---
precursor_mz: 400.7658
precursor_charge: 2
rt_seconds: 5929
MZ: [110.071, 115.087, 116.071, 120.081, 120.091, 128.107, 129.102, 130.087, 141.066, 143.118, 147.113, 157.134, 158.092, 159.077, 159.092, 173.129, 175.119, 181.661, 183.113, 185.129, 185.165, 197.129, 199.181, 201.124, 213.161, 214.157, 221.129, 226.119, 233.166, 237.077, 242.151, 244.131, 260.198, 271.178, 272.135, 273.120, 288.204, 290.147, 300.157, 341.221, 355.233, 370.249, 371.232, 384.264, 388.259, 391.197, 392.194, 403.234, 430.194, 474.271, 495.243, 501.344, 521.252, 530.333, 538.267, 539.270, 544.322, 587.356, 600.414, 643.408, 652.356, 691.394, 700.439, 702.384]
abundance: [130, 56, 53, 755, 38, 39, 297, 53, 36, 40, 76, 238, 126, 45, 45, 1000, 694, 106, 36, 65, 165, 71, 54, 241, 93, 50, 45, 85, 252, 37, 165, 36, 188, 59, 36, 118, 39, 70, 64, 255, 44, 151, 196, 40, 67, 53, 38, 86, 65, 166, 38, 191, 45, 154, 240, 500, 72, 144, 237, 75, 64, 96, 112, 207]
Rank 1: SLVIQLK
Match probability: 99%
PTMs: none
Elemental formula: C37H69N9O10
Precursor mass error: +0.4 ppm
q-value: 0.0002
Source protein: Small ribosomal subunit protein uS8 (rpsH, P9WH27)
Location: 59-65
Organism: Mycobacterium tuberculosis
Precursor neutral mass: 799.517 Da
Residues whose order the peaks leave open: S1-L2
Fragment assignments:
y1: 147.113
y2: 260.198
y3: 388.259
y4: 501.344
y5: 600.414
b2: 201.124
y1-H2O: 129.102
y1-NH3: 130.087
y3-H2O: 370.249
y3-NH3: 371.232
b2-H2O: 183.113
a2: 173.129
internal VIQ: 341.221

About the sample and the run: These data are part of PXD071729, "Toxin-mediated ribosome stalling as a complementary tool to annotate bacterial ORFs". Biological source: Mycobacterium tuberculosis H37Rv. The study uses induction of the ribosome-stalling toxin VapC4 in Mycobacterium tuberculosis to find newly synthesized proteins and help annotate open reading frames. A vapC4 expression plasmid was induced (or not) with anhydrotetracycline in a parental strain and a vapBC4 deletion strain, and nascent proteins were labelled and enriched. enzyme=trypsin. Run on Orbitrap Eclipse.